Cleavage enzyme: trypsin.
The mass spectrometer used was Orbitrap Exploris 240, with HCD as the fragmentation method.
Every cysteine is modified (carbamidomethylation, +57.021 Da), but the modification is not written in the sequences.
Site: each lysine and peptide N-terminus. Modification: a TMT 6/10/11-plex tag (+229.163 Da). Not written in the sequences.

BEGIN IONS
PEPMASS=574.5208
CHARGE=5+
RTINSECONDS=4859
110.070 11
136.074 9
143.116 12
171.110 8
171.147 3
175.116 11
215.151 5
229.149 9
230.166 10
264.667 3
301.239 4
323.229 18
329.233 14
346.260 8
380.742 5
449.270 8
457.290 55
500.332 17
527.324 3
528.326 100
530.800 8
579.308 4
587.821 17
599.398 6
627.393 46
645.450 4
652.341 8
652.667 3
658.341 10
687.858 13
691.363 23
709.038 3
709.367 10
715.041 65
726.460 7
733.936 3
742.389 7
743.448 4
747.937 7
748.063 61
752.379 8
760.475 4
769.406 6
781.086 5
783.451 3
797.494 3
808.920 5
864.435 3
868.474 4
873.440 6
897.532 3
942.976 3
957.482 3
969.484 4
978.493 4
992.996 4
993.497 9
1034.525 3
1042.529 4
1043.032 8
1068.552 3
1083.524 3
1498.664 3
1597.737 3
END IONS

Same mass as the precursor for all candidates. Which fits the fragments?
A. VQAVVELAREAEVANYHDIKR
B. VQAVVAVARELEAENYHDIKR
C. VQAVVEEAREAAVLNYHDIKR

The answer is B. b and y ions matched: 17 for A, 27 for B and 17 for C.

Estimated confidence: secure, 99%
Fragment annotation: 528.326 [b3], 715.041 [y16³⁺], 748.063 [y17³⁺], 457.290 [b2], 627.393 [b4], 691.363 [y15³⁺], 323.229 [y3²⁺], 500.332 [a3], 587.821 [y7²⁺], 329.233 [b1], 687.858 [y9²⁺], 143.116 [internal AV-CO], 175.116 [y1], 110.070 [H immonium], 230.166 [cleaved tag], 658.341 [y14³⁺], 136.074 [Y immonium], 530.800 [y6²⁺], 171.110 [internal AV], 652.341 [y8²⁺], 752.379 [y10²⁺], 449.270 [y5²⁺], 726.460 [b5], 747.937 [b12²⁺], 873.440 [y12²⁺], 599.398 [a4], 808.920 [y11²⁺], 781.086 [y18³⁺], 380.742 [y4²⁺], 978.493 [y14-NH3²⁺], 301.239 [a1], 743.448 [y4-NH3], 760.475 [y4], 645.450 [y3], 579.308 [y7-NH3²⁺], 942.976 [y13-NH3²⁺], 783.451 [b13²⁺], 897.532 [y5], 797.494 [b6], 864.435 [y12-H2O²⁺]